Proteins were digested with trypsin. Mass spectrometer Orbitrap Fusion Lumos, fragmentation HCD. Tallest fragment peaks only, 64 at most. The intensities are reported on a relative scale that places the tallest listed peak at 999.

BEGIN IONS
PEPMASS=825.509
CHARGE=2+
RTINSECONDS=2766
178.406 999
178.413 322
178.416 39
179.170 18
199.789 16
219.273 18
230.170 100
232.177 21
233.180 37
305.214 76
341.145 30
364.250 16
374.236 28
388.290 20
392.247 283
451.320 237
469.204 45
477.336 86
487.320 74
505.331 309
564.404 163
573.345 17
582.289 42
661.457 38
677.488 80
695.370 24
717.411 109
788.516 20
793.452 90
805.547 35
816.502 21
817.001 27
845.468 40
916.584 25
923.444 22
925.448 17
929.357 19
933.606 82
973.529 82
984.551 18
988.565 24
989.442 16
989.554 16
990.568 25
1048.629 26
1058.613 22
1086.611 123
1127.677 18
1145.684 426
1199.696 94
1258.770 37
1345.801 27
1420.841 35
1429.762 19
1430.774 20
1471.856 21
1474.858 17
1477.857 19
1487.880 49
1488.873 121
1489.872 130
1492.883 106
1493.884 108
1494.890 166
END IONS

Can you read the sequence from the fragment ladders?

Precursor at m/z 825.509 and 2+, hence neutral mass 1649.003 Da.

The y series is read from the C-terminus and starts from water plus a proton (19.018):
y1 451.320: +432.302 = K(+304.21)
y2 564.404: +113.084 = L/I
y3 677.488: +113.084 = L/I
y4 805.547: +128.059 = Q
y5 933.606: +128.059 = Q
y6 1048.629: +115.023 = D
y7 1145.684: +97.055 = P
y8 1258.770: +113.086 = L/I
Intact peptide (MH+) less the final y ion: 391.24 = S with the terminal +304.21

From the N-terminus, the b series, with one proton (1.007) as its origin:
b1 392.247: +391.240 = S with the terminal +304.21
b2 505.331: +113.084 = L/I
b4 717.411: +212.080 = possibly D + P (order not shown)
b5 845.468: +128.057 = Q
b6 973.529: +128.061 = Q
b7 1086.611: +113.082 = L/I
b8 1199.696: +113.085 = L/I
Whole peptide (MH+, less water) minus the last b ion: 432.30 = K(+304.21)

With a calculated mass of 1649.001 Da, [+304.2071]-SIPDQQLLK[+304.2071] is the matched peptide. The steps do not tell L from I, so the letters chosen there are not shown by the ladders.

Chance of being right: 99%
Peak annotations:
mz,ion
305.214,whole tag
341.145,internal PDQ
364.250,a(1)
392.247,b(1)
451.320,y(1)
469.204,internal PDQQ
477.336,a(2)
487.320,b(2)-H2O
505.331,b(2)
564.404,y(2)
573.345,y(7) 2+
582.289,internal PDQQL
677.488,y(3)
695.370,internal PDQQLL
717.411,b(4)
788.516,y(4)-NH3
805.547,y(4)
816.502,prec-H2O 2+
817.001,prec-NH3 2+
845.468,b(5)
916.584,y(5)-NH3
933.606,y(5)
973.529,b(6)
1048.629,y(6)
1058.613,a(7)
1086.611,b(7)
1127.677,y(7)-H2O
1145.684,y(7)
1199.696,b(8)
1258.770,y(8)